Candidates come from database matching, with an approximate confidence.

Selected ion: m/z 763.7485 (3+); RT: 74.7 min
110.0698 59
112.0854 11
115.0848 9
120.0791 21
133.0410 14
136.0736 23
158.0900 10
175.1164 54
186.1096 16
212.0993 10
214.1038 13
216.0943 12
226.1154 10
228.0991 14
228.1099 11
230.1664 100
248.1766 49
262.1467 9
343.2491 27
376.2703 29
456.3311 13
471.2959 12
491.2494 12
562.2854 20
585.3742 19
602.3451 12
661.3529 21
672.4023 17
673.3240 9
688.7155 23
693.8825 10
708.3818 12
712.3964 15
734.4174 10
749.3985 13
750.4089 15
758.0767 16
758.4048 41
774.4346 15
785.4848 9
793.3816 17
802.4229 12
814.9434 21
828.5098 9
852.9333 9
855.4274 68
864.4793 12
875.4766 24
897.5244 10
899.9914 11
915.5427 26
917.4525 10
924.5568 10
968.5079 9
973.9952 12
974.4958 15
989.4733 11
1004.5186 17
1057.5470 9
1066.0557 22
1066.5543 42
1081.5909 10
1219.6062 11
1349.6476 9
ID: [TMT6plex]-LLESLRESQETLVATQSR - 0.99
Modifications: a TMT 6/10/11-plex tag on the N-terminus
Chemical formula: C94[13C]4H170N27[15N]O34
Precursor error: -13.2 ppm
Intensity explained: 47%
Observed mass: 2288.224 Da
Residues the ladder does not order: S8-Q9, T15-Q16
What each peak is:
110.0698 59 ?
112.0854 11 imm. R-NH3
115.0848 9 ?
120.0791 21 ?
133.0410 14 ?
136.0736 23 ?
158.0900 10 y1-NH3
175.1164 54 y1
186.1096 16 ?
212.0993 10 ?
214.1038 13 ?
216.0943 12 ?
226.1154 10 ?
228.0991 14 ?
228.1099 11 ?
230.1664 100 whole tag
248.1766 49 ?
262.1467 9 y2
343.2491 27 b1
376.2703 29 ?
456.3311 13 b2
471.2959 12 b6(2+)
491.2494 12 y4
562.2854 20 y5
585.3742 19 b3
602.3451 12 ?
661.3529 21 y6
672.4023 17 b4
673.3240 9 ?
688.7155 23 ?
693.8825 10 ?
708.3818 12 ?
712.3964 15 ?
734.4174 10 ?
749.3985 13 b11-H2O(2+)
750.4089 15 ?
758.0767 16 precursor-NH3(3+)
758.4048 41 b11(2+)
774.4346 15 y7
785.4848 9 b5
793.3816 17 ?
802.4229 12 ?
814.9434 21 b12(2+)
828.5098 9 ?
852.9333 9 y15(2+)
855.4274 68 ?
864.4793 12 b13(2+)
875.4766 24 y8
897.5244 10 ?
899.9914 11 b14(2+)
915.5427 26 ?
917.4525 10 y16(2+)
924.5568 10 b6-NH3
968.5079 9 ?
973.9952 12 y17(2+)
974.4958 15 y17(2+) iso1
989.4733 11 ?
1004.5186 17 y9
1057.5470 9 ?
1066.0557 22 ?
1066.5543 42 ?
1081.5909 10 ?
1219.6062 11 y11
1349.6476 9 ?

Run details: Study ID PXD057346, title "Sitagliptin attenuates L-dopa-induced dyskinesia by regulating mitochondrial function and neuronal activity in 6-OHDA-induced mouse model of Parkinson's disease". The analysed material came from Mus musculus. Enzyme: trypsin. Spectra from Orbitrap Exploris 240, fragmentation method HCD.